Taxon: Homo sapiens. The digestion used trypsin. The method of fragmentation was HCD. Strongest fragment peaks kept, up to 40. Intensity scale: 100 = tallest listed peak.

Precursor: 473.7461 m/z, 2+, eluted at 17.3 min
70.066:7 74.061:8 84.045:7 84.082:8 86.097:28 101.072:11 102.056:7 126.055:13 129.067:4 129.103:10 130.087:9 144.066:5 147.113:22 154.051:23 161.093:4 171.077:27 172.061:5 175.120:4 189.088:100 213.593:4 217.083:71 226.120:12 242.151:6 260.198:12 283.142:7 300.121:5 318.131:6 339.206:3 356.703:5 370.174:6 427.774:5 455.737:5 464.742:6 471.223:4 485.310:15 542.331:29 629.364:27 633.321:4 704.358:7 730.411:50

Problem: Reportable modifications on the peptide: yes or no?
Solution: Modifications to report: none.

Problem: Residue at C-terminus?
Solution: Lysine, symbol K.

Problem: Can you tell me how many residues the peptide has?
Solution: Number of residues: 9.

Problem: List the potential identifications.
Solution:
1) SETSGPQIK 99%

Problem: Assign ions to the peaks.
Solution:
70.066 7 immonium P
74.061 8 immonium T
84.045 7 immonium E-H2O
84.082 8 immonium K-NH3
86.097 28 immonium L/I
101.072 11 immonium Q
102.056 7 immonium E
126.055 13 unassigned
129.067 4 unassigned
129.103 10 y1-H2O
130.087 9 y1-NH3
144.066 5 unassigned
147.113 22 y1
154.051 23 unassigned
161.093 4 unassigned
171.077 27 unassigned
172.061 5 unassigned
175.120 4 unassigned
189.088 100 a2
213.593 4 unassigned
217.083 71 b2
226.120 12 internal PQ
242.151 6 internal QI
260.198 12 y2
283.142 7 internal GPQ
300.121 5 b3-H2O
318.131 6 b3
339.206 3 internal PQI
356.703 5 y7-H2O^2
370.174 6 internal SGPQ
427.774 5 unassigned
455.737 5 unassigned
464.742 6 prec-H2O^2
471.223 4 unassigned
485.310 15 y4
542.331 29 y5
629.364 27 y6
633.321 4 unassigned
704.358 7 unassigned
730.411 50 y7

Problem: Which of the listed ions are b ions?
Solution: b2 and b3.